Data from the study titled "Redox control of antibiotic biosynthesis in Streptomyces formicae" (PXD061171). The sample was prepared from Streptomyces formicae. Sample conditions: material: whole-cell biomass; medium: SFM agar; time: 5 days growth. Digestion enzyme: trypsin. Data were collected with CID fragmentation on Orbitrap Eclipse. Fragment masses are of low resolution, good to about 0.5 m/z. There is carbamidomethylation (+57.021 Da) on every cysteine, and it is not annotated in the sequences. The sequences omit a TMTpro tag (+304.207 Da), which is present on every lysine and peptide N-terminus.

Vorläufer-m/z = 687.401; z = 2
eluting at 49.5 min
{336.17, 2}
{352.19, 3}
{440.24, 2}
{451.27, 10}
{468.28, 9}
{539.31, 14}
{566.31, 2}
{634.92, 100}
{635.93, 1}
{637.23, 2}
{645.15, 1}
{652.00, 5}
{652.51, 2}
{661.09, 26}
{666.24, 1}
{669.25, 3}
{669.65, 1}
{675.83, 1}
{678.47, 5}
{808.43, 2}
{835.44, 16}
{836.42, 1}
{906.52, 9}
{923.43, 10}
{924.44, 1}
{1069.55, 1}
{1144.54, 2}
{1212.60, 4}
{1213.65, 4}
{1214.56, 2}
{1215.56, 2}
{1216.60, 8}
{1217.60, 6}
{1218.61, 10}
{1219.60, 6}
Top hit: YAPTADK (prob. 99%)
Formula: C50[13C]14H102N10[15N]4O18 | Calculated monoisotopic mass: 1372.7848 Da | Measured neutral mass: 1372.787 Da | Stretches of unproven order: P3-A5
Annotated peaks:
ion	m/z
a1	440.24
y1	451.27
b1	468.28
b2	539.31
y2	566.31
precursor-H2O++	678.47
b5	808.43
y5	835.44
y5 M+1	836.42
y6	906.52
b6	923.43
b6 M+1	924.44